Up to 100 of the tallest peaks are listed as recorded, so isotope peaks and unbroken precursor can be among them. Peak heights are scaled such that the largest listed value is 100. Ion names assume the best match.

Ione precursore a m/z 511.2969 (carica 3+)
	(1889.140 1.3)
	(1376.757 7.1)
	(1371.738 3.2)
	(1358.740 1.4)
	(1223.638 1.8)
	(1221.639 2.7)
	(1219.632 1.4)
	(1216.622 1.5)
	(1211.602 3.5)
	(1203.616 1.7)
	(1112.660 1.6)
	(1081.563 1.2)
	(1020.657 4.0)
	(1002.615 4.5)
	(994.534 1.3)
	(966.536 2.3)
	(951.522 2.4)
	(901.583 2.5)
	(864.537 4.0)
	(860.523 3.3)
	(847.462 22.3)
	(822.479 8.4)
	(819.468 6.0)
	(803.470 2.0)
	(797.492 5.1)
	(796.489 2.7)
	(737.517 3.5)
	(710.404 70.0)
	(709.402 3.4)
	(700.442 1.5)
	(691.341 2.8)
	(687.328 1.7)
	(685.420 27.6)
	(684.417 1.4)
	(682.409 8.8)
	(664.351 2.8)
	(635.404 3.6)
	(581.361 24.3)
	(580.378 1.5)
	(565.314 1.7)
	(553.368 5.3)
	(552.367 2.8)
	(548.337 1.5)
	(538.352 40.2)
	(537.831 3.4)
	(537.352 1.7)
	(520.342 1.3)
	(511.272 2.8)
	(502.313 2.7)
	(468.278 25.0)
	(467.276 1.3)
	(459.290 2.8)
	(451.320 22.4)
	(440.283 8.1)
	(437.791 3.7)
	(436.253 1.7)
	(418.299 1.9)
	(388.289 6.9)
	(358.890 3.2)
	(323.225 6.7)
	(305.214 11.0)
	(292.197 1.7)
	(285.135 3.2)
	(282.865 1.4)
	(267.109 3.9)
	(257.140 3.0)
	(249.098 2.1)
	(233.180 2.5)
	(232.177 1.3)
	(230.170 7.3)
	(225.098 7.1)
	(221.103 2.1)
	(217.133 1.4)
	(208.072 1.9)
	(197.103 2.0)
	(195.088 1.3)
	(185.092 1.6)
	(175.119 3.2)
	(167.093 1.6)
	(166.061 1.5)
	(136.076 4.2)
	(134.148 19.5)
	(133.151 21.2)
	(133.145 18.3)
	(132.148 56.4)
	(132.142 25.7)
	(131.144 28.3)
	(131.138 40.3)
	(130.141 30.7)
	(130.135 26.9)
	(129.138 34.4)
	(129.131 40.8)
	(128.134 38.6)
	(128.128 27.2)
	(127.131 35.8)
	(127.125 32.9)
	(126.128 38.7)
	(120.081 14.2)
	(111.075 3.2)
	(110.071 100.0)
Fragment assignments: y1 +K(+304.21) at 451.320, y2 +S at 538.352, y3 +F at 685.420, y4 +H at 822.479, y5 +E at 951.522, b1 +(+304.21)-Y at 468.278, b2 +I at 581.361, b3 +E at 710.404, b4 +H at 847.462, b5 +F at 994.534, b6 +S at 1081.563, y2-H2O at 520.342, a1 at 440.283, a2 at 553.368, a3 at 682.409, a4 at 819.468, a5 at 966.536, int. EH-H2O at 249.098, int. HF-CO at 257.140, int. EH at 267.109, int. HF at 285.135, H immonium at 110.071, F immonium at 120.081, Y immonium at 136.076, cleaved tag at 305.214, reporter ion at 126.128, reporter ion at 127.125, reporter ion at 127.131, reporter ion at 128.128, reporter ion at 128.134, reporter ion at 129.131, reporter ion at 129.138, reporter ion at 130.135, reporter ion at 130.141, reporter ion at 131.138, reporter ion at 131.144, reporter ion at 132.142, reporter ion at 132.148, reporter ion at 133.145, reporter ion at 133.151, reporter ion at 134.148, H immonium isotope at 111.075
Peptide call: (+304.21)-YIEHFSK(+304.21)
How sure: 99%
Molecular formula: C60[13C]14H112N12[15N]4O18
Calculated mass: 1530.8692 Da
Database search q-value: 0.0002
Organism: Rattus norvegicus
Neutral mass: 1530.869 Da

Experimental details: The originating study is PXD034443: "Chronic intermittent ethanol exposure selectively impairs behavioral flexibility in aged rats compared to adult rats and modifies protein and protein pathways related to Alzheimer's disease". The specimen is from Rattus norvegicus. Sample details: material: hippocampus; time: young adult (8 weeks old at start); tmt mix: ethanol gavage and water gavage rats; fraction: 8. The protein sample was treated with trypsin for digestion. The data come from Q Exactive HF.